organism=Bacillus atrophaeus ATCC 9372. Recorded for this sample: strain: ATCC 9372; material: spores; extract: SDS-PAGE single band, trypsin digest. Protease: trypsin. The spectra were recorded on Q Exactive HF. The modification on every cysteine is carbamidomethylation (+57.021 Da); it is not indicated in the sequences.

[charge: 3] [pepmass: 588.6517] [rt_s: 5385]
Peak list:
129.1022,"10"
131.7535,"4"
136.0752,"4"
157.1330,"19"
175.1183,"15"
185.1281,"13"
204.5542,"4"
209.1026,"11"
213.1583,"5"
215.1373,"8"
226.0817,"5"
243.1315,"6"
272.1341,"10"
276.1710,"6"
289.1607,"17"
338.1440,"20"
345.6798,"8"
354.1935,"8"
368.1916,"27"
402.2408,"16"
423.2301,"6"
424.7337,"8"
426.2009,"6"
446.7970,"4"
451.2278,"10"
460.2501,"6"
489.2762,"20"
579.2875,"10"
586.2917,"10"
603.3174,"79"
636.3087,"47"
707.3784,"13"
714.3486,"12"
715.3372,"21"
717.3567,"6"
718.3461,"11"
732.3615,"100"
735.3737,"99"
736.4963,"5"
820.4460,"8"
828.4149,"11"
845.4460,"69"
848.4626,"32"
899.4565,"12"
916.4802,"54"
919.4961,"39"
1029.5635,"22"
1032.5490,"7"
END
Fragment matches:
y1 +R 175.1183
y2 +N 289.1607
y3 +L 402.2408
y4 +S 489.2762
y5 +N 603.3174
y6 +E 732.3615
y7 +L 845.4460
y7(2+) 423.2301
y8 +A 916.4802
y9 +L 1029.5635
b2 +AH 209.1026
b3 +E 338.1440
b4 +I 451.2278
b5 +Q 579.2875
b6 +G 636.3087
b7 +V 735.3737
b7(2+) 368.1916
b8 +L 848.4626
b8(2+) 424.7337
b9 +A 919.4961
b9(2+) 460.2501
y2-NH3 272.1341
y5-NH3 586.2917
y6-H2O 714.3486
y6-NH3 715.3372
y7-NH3 828.4149
y8-NH3 899.4565
b7-NH3 718.3461
a7 707.3784
internal-LA-CO 157.1330
internal-LA 185.1281
internal-VL 213.1583
internal-EI-CO 215.1373
internal-EI 243.1315
Top candidate: AHEIQGVLALENSLNR, 99%
Modifications: none | Chemical formula: C75H126N24O25 | Calculated monoisotopic mass: 1762.9326 Da | Precursor mass error: +0.4 ppm | Matched intensity: 91% | Protein match: 2-methylcitrate dehydratase (prpD, A0ABM5LYS3) | Protein positions: 149-164 | Species: Bacillus atrophaeus | Precursor neutral mass: 1762.933 Da